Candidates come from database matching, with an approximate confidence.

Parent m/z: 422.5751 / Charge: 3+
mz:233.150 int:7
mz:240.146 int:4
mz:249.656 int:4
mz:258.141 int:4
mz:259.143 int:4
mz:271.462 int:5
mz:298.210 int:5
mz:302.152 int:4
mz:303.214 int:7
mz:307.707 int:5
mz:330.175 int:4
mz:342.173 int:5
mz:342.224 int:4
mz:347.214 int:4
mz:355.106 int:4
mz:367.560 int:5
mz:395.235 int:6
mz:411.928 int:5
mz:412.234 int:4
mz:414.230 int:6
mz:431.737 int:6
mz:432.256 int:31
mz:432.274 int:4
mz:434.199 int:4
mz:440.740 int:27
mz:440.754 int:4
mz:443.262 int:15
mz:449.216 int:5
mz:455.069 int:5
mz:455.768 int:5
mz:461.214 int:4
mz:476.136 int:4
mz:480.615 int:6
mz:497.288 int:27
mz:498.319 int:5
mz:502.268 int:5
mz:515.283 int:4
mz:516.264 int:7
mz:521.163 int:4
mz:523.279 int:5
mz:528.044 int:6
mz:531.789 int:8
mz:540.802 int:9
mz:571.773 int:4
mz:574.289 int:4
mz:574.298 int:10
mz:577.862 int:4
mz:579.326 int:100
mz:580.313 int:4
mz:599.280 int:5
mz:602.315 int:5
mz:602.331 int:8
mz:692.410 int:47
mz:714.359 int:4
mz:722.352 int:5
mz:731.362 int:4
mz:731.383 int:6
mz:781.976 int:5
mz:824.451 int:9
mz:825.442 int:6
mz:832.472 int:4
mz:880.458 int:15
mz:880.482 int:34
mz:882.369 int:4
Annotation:
- y(2), 303.214
- y(3), 432.256
- y(4), 579.326
- y(5), 692.410
- y(6)^2, 412.234
- y(7), 880.482
- y(7)^2, 440.740
- y(8)^2, 497.288
- y(9)^2, 540.802
- b(5), 443.262
- b(6), 574.298
- y(7)-H2O^2, 431.737
- y(9)-H2O^2, 531.789
- int(LGM), 302.152
Sequence: GKSLGMIFEKR
Confidence: 99%
Lower-ranked matches: -
Modified residues: none
Elemental formula: C56H96N16O15S
Monoisotopic mass: 1264.6962 Da
Error: +5.8 ppm
Share of listed intensity explained: 57%
Bonds covered: 8 of 10
Organism: Mus musculus
Precursor neutral mass: 1264.703 Da
Residues the ladder does not order: G1-K2, K10-R11

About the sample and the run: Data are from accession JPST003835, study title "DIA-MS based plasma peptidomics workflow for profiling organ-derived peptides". Organism(s): Mus musculus. A protease was not used on the sample before the peptides were measured. The mass spectrometer used for acquisition was timsTOF HT.